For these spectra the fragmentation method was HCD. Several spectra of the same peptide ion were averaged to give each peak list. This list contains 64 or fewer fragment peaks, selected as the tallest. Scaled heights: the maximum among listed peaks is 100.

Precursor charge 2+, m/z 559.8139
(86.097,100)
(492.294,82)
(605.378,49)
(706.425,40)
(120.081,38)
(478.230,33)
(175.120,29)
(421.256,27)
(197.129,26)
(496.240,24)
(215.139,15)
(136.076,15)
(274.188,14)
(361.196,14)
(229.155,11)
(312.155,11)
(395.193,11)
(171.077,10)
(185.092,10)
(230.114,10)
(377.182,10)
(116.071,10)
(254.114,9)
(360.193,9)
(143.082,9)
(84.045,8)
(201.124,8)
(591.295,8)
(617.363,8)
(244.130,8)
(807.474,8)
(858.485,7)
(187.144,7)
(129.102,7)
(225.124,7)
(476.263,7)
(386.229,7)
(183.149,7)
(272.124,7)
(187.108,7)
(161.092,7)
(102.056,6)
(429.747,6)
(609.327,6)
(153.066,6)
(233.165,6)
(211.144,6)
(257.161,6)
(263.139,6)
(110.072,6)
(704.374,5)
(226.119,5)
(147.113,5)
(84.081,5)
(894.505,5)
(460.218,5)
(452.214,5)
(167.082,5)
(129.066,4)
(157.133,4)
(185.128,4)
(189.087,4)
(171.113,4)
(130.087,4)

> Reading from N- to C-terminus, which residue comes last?
The residue is arginine (R).

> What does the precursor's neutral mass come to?
Neutral mass: 1117.613 Da; formula: (m/z − 1.00728) × 2.

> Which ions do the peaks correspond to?
175.12 → y1 +R
274.19 → y2 +V
421.26 → y3 +F
492.29 → y4 +A
605.38 → y5 +I
706.43 → y6 +T
807.47 → y7 +T
894.51 → y8 +S
225.12 → b2 +E[-18.0106]I
312.16 → b3 +S
257.16 → y2-NH3
395.19 → b4-H2O
496.24 → b5-H2O
609.33 → b6-H2O
84.05 → a1
197.13 → a2
157.13 → int. IA-CO
161.09 → int. ST-CO
171.08 → int. ST-H2O
185.13 → int. IA
187.14 → int. TI-CO
189.09 → int. ST
201.12 → int. IS
215.14 → int. TI
86.10 → imm(L/I)
120.08 → imm(F)

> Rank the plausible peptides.
E[-18.0106]ISTTIAFVR, 99%

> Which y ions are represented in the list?
y1, y2, y3, y4, y5, y6, y7 and y8.

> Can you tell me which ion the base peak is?
The ion at m/z 86.097 is imm(L/I), corresponding to the immonium ion of leucine or isoleucine.